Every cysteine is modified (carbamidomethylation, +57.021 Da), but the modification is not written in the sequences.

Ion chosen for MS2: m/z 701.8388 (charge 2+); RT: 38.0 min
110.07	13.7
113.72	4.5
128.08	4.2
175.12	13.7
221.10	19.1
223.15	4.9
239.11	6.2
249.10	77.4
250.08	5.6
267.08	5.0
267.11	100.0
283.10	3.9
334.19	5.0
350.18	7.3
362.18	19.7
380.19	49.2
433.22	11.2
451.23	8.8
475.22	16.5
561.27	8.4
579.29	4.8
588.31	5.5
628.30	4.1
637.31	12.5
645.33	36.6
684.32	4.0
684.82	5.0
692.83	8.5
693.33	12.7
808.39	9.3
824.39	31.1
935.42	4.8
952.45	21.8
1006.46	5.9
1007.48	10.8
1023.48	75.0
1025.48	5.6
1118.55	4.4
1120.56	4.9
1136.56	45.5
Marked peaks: none
Putative peptide: none found
Precursor neutral mass: 1401.663 Da

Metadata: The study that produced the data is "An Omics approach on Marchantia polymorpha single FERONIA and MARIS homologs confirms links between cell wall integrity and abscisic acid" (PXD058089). Species: Marchantia polymorpha. Sample conditions: run type: fraction series; material: thallus with rhizoids; pooled conditions: Tak-1, Tak-2, Mpfer-1, Mpmri-1; extract: strong cation exchange fractionation; fraction: SCX fraction 8. Digestion: trypsin. Instrument: Q Exactive Plus (fragmentation by HCD).